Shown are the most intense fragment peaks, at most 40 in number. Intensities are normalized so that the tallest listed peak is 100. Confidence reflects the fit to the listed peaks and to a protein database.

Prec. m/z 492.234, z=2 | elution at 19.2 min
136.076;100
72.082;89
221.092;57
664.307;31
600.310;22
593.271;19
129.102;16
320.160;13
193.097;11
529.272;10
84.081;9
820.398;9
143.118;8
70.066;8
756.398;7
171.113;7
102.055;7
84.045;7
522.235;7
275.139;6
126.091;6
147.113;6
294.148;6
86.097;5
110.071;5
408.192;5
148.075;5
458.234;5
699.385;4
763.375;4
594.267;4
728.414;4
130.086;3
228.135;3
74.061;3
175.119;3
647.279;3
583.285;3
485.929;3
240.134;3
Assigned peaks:
147.11 → y1+ +K
294.15 → y2+ +M[Oxidation]
408.19 → y3+ +N
522.24 → y4+ +N
593.27 → y5+ +A
664.31 → y6+ +A
763.38 → y7+ +V
820.40 → y8+ +G
221.09 → b2+ +YG
320.16 → b3+ +V
129.10 → y1-H2O+
130.09 → y1-NH3+
458.23 → y4-CH4SO+
529.27 → y5-CH4SO+
600.31 → y6-CH4SO+
647.28 → y6-NH3+
756.40 → y8-CH4SO+
193.10 → a2+
143.12 → int VA-CO
171.11 → int VA
228.14 → int GVA
72.08 → immonium V
84.08 → immonium K-NH3
136.08 → immonium Y
Sequences that fit:
#1 YGVAANNM[Oxidation]K (0.99)
Calculated monoisotopic mass: 982.4542 Da
Explained intensity: 86%
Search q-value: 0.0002
Order taken from the database: none

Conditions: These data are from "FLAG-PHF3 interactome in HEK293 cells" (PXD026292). The sample originates from Homo sapiens. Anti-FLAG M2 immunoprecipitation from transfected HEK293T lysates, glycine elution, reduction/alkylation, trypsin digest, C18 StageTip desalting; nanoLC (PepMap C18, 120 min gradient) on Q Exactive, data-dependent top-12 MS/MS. Sample details: strain: HEK293T; material: cells (anti-FLAG immunoprecipitate); time: 48 h after transfection. For digestion, trypsin was used. Mass spectrometer: Q Exactive. Fragmentation method: HCD.